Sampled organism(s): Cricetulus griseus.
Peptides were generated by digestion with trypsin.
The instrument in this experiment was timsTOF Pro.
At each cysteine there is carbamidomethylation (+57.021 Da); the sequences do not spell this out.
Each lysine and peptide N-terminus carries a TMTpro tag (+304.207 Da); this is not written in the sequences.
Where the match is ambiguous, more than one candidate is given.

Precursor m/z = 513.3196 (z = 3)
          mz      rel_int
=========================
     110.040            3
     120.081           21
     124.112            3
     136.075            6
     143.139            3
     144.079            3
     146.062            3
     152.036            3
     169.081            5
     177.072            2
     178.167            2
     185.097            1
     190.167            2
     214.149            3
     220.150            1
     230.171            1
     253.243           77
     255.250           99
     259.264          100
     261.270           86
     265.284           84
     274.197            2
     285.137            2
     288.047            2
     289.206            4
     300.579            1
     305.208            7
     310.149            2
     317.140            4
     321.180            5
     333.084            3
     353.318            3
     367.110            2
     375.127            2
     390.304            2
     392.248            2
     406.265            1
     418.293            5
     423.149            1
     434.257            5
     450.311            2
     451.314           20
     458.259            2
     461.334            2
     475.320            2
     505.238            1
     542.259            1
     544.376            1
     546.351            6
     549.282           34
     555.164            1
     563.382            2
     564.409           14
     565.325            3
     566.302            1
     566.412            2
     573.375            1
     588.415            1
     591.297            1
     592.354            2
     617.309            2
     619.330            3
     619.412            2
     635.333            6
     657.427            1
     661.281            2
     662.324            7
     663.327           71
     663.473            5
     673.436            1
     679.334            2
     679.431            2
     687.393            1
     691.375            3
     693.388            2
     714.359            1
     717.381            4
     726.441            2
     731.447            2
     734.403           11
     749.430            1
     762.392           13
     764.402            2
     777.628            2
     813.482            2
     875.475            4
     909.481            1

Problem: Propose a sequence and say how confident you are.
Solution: {"EDNVLVLK": "confident"}

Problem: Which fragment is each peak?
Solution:
* 274.197 = y(2)-NH3++
* 406.265 = a(1)+
* 434.257 = b(1)+
* 451.314 = y(1)+
* 549.282 = b(2)+
* 564.409 = y(2)+
* 635.333 = a(3)+
* 663.327 = b(3)+
* 663.473 = y(3)+
* 734.403 = a(4)+
* 762.392 = b(4)+
* 875.475 = b(5)+

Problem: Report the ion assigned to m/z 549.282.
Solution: What appears at m/z 549.282 is b(2)+, namely the first 2 residues (ED), charge 1+.

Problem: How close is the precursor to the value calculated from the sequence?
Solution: Computed m/z 513.3197, giving -0.2 ppm error.

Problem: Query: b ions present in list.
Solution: b1, b2, b3, b4 and b5.

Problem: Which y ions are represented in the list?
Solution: y1, y2 and y3.